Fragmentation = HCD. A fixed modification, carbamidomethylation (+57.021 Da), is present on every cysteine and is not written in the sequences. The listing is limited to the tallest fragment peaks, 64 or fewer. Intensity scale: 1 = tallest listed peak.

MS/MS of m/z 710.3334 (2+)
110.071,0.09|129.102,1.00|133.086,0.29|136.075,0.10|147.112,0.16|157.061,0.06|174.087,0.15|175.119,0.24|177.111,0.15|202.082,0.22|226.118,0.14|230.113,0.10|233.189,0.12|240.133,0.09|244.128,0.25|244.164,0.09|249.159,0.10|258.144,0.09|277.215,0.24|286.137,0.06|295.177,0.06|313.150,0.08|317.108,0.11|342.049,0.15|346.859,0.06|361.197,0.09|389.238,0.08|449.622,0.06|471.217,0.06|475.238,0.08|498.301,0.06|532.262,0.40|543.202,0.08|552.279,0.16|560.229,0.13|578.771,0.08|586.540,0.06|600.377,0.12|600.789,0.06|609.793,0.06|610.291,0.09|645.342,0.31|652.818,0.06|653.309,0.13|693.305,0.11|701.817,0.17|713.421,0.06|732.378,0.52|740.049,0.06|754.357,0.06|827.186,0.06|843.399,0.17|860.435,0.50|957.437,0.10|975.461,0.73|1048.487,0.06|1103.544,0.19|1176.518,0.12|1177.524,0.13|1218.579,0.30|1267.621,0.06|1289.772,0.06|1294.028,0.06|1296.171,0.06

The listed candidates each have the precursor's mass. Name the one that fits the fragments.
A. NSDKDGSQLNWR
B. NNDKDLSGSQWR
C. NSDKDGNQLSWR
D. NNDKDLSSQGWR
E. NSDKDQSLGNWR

Choice E (NSDKDQSLGNWR). Tally of matched b and y ions: 13 for A, 3 for B, 12 for C, 3 for D and 16 for E.

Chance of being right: 0.99
Assigned peaks: y1 (175.119), y2 (361.197), y3 (475.238), y4 (532.262), y5 (645.342), y6 (732.378), y7 (860.435), y8 (975.461), y9 (1103.544), y9(2+) (552.279), y10 (1218.579), y10(2+) (609.793), y11(2+) (653.309), b2 (202.082), b3 (317.108), b5 (560.229), y7-17 (843.399), y8-18 (957.437), y10-18(2+) (600.789), b5-17 (543.202), a2 (174.087), precursor-17(2+) (701.817), SLG-18 internal (240.133), DK internal (244.128), SLG internal (258.144)